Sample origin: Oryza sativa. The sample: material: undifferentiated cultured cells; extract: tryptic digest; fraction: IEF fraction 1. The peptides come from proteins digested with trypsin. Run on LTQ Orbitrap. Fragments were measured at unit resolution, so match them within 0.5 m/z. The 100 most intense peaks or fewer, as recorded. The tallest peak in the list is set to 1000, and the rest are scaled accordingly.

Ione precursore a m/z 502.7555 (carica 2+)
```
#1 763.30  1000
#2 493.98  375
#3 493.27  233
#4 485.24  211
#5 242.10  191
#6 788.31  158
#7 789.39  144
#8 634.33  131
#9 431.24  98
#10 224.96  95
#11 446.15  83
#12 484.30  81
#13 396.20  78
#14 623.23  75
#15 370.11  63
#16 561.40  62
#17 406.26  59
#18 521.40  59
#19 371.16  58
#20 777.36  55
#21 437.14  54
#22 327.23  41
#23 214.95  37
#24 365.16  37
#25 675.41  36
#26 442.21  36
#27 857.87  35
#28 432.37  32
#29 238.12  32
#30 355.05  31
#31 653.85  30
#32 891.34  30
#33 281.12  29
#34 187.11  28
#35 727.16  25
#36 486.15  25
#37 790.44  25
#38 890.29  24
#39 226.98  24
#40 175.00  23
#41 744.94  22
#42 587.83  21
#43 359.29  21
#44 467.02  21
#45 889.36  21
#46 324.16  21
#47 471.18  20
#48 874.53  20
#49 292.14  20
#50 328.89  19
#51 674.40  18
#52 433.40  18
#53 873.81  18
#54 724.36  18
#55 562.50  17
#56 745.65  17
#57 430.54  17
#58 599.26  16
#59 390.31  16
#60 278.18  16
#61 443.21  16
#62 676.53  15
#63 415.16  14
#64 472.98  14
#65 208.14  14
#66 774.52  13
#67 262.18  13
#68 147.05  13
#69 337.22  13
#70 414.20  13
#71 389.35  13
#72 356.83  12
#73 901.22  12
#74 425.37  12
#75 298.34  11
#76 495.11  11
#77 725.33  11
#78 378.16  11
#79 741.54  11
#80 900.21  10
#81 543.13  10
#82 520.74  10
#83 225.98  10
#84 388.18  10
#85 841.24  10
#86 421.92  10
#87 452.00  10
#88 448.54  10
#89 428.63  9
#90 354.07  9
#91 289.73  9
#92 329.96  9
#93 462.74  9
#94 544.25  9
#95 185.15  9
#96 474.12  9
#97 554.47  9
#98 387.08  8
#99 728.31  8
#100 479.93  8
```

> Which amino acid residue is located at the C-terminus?
That is lysine (K).

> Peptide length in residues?
8 amino acid residues.

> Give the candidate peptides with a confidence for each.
{"LQELDQMK": "99%"}

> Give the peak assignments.
242.10	b2
371.16	b3
406.26	y3
446.15	y7^2
484.30	b4
493.98	parent-H2O^2
634.33	y5
763.30	y6
891.34	y7

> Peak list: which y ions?
y3, y5, y6 and y7.